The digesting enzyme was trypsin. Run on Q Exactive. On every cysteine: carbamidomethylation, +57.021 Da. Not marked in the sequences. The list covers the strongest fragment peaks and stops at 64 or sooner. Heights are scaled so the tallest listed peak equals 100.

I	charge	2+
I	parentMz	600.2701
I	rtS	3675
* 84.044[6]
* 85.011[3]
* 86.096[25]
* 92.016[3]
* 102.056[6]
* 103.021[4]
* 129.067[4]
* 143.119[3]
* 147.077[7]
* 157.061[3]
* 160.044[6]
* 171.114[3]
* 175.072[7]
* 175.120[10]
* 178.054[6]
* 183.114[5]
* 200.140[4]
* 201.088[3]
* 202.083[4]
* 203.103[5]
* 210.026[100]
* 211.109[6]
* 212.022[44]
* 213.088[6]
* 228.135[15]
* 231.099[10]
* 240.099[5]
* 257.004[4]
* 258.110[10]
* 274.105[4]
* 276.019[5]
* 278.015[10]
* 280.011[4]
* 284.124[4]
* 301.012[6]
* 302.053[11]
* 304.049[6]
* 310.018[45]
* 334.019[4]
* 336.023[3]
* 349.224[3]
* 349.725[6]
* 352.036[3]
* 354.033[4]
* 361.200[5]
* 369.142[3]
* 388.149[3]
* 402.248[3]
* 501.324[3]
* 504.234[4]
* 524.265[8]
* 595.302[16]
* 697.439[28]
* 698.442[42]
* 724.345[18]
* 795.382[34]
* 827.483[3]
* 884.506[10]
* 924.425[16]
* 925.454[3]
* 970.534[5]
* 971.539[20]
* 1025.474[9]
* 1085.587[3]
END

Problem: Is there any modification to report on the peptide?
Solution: Modifications to report: none.

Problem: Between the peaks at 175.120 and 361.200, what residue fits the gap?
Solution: It works out to 186.080, which fits tryptophan (W) (residue mass 186.079).

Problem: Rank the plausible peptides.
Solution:
* SSTEAEAYWR, 0.99

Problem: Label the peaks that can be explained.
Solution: 84.04 imm E-H2O; 102.06 imm E; 147.08 a2; 157.06 b2-H2O; 175.07 b2; 175.12 y1; 258.11 b3-H2O; 361.20 y2; 504.23 y8-H2O²⁺; 524.27 y3; 595.30 y4; 724.35 y5; 795.38 y6; 924.43 y7; 1025.47 y8